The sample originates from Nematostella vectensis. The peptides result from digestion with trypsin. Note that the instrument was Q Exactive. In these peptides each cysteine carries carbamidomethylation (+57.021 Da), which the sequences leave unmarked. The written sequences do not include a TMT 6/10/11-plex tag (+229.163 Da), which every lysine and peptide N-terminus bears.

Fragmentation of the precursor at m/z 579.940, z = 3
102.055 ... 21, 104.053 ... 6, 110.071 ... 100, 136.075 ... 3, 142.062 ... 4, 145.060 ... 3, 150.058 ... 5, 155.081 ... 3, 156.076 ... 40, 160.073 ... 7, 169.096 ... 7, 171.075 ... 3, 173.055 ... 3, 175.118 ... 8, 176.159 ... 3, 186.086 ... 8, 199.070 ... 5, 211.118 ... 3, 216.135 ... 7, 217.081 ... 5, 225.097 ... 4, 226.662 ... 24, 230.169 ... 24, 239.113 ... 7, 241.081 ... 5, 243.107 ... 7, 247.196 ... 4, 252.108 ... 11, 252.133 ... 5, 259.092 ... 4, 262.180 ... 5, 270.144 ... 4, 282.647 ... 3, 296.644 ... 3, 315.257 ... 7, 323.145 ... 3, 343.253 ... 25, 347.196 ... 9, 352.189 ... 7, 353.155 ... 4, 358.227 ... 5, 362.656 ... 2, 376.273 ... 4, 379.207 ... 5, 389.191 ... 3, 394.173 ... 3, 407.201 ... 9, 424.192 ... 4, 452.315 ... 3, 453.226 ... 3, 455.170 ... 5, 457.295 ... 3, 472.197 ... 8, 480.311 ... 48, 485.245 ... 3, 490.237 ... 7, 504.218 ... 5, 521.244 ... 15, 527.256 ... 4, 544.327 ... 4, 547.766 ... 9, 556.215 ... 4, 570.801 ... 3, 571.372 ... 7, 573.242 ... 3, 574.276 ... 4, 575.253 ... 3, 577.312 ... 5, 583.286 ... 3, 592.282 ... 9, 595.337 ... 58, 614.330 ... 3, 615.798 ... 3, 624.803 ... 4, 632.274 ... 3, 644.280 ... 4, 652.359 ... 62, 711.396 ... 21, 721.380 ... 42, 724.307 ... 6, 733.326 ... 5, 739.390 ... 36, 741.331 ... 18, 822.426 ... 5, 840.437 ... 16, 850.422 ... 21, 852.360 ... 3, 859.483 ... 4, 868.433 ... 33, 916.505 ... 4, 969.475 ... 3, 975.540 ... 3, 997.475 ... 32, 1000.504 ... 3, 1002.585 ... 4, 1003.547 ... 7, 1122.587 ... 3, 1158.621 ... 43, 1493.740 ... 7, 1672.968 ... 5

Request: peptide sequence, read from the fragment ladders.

The precursor ion at m/z 579.940 carries charge 3+, so its neutral mass is 1736.798 Da.

y series (read from the C-terminus; start 19.018, water plus a proton):
y1 150.058: +131.040 = M
y 472.197: +322.139 = a stretch that the mass alone does not identify
y 573.242: +101.045 = T
y 644.280: +71.038 = A
y 741.331: +97.051 = P
Intact peptide (MH+) less the final y ion: 996.47 = a stretch that the mass alone does not identify

b-ion ladder, read starting at the N-terminus, from a single proton (1.007):
b1 343.253: +342.246 = L/I with the terminal +229.16
b2 480.311: +137.058 = H
b3 595.337: +115.026 = D
b4 652.359: +57.022 = G
b5 739.390: +87.031 = S
b6 868.433: +129.043 = E
b7 997.475: +129.042 = E

Reading, N- to C-terminus: LHDGSEEPAT{322.139}M (unresolved stretches are given as masses). Mass does not tell L from I, so L stands for either.

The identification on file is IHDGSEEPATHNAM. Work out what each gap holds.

- HNA: calculated 322.139, observed 322.139
Whole peptide: calculated 1736.799 Da, measured 1736.798.

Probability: 99%
Assignments:
150.058 y1
472.197 y4
573.242 y5
644.280 y6
741.331 y7
343.253 b1
480.311 b2
595.337 b3
652.359 b4
739.390 b5
868.433 b6
997.475 b7
547.766 b8^2
583.286 b9^2
455.170 y4-NH3
556.215 y5-NH3
724.307 y7-NH3
362.656 y7-NH3^2
852.360 y8-H2O
721.380 b5-H2O
850.422 b6-H2O
490.237 b7-H2O^2
624.803 b10-H2O^2
315.257 a1
452.315 a2
711.396 a5
840.437 a6
969.475 a7
145.060 internal GS
169.096 internal PA
173.055 internal DG
186.086 internal NA
199.070 internal SE-H2O
211.118 internal TH-CO
217.081 internal SE
239.113 internal TH
241.081 internal EE-H2O
252.108 internal HN
252.133 internal PAT-H2O
259.092 internal EE
270.144 internal PAT
323.145 internal HNA
353.155 internal THN
407.201 internal PATH
424.192 internal ATHN
521.244 internal PATHN
592.282 internal PATHNA
102.055 E immonium
104.053 M immonium
110.071 H immonium
230.169 intact tag